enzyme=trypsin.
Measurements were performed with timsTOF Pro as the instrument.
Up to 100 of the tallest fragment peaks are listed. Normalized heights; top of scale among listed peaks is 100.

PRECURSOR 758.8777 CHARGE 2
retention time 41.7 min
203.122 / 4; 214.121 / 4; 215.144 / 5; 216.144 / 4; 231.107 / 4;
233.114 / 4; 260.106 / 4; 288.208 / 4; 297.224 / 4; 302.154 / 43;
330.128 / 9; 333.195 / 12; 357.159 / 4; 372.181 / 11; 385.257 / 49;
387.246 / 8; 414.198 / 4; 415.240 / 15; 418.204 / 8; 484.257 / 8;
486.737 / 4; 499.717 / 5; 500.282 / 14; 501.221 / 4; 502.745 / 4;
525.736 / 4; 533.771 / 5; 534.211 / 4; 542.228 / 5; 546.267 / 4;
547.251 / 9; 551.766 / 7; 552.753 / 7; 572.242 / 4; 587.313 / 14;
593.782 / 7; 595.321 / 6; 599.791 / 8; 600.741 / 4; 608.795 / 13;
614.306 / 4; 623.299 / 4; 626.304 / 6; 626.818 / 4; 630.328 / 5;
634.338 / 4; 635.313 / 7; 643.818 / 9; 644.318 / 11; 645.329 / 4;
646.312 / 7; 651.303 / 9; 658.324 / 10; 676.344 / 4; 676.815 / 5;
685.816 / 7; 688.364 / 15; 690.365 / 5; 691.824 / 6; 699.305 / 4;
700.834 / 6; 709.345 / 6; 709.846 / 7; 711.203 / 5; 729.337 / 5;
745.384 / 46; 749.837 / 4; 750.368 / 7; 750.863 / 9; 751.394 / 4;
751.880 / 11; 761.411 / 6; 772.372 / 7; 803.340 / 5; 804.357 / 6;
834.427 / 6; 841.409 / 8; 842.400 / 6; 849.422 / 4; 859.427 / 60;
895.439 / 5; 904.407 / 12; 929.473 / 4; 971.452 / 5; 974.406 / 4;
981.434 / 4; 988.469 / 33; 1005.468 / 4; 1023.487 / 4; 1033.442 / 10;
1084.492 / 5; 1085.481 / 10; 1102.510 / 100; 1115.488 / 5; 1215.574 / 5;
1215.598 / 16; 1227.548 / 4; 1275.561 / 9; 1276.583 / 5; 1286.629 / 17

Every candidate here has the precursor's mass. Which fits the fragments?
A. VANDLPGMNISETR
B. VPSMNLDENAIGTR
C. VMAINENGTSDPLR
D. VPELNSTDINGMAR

Selected: C, VMAINENGTSDPLR. Totals of matched b and y ions: 2 for A, 1 for B, 18 for C and 1 for D.

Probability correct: 0.99
Peaks accounted for: 1102.510 -> y10 | 859.427 -> y8 | 385.257 -> y3 | 745.384 -> y7 | 302.154 -> b3 | 988.469 -> y9 | 1286.629 -> y12 | 1215.598 -> y11 | 415.240 -> b4 | 688.364 -> y6 | 587.313 -> y5 | 500.282 -> y4 | 644.318 -> y12^2+i | 658.324 -> b6 | 1085.481 -> y10-NH3 | 643.818 -> y12^2 | 750.863 -> parent-NH3^2+i | 387.246 -> a4 | 599.791 -> y11-NH3^2 | 841.409 -> y8-H2O | 709.846 -> y13^2+i | 750.368 -> parent-NH3^2 | 551.766 -> y10^2 | 635.313 -> y12-NH3^2 | 772.372 -> b7 | 842.400 -> y8-NH3 | 700.834 -> y13-NH3^2 | 709.345 -> y13^2 | 630.328 -> a6 | 971.452 -> y9-NH3 | 1084.492 -> y10-H2O | 1115.488 -> b11-NH3 | 203.122 -> a2 | 288.208 -> y2
Likely interfering peptide: IEELEEEVENER (2+, m/z 759.35): 418.204 -> y3 | 547.251 -> y4 | 614.306 -> b5 | 646.312 -> y5 | 904.407 -> y7 | 1033.442 -> y8